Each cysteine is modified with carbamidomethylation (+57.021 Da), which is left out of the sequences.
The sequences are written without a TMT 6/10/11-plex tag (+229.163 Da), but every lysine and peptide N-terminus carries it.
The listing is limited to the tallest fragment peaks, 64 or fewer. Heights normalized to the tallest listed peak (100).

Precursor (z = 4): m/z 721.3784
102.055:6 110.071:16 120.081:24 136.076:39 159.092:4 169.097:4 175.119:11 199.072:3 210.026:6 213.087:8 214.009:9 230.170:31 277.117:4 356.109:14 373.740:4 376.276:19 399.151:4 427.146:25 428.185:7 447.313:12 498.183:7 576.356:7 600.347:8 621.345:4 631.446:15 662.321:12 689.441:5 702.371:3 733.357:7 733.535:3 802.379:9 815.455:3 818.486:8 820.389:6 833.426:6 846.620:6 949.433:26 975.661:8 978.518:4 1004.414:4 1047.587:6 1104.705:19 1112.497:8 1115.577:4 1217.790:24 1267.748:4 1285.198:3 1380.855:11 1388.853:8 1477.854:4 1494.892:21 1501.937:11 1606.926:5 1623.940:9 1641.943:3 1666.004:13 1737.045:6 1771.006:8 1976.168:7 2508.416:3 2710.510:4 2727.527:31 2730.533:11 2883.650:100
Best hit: TSEDASEYFENYIEELKK
Match confidence: secure, 99%
Mods: only the fixed ones | Bonds covered: 14 of 17 | Protein's organism: Homo sapiens
Peak identities: 102.055: immonium E; 120.081: immonium F; 136.076: immonium Y; 230.170: tag ion; 376.276: y1; 662.321: b4; 733.357: b5; 733.535: y2; 802.379: b6-18; 820.389: b6; 846.620: y3; 949.433: b7; 975.661: y4; 1104.705: y5; 1112.497: b8; 1217.790: y6; 1380.855: y7; 1494.892: y8; 1606.926: y9-17; 1623.940: y9; 1771.006: y10

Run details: The material is from Homo sapiens. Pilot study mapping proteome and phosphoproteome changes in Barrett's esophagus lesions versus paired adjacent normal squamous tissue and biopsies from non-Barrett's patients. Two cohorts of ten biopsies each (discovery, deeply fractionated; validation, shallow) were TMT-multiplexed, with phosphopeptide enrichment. Conditions of this sample: material: esophageal biopsy; multiplexed: Barrett's esophagus, paired adjacent normal and non-Barrett's control biopsies. Protease: trypsin. Note that the instrument was Q Exactive HF-X. These are deconvoluted peaks, so an ion of higher charge, the precursor included, can appear at its 1+ m/z.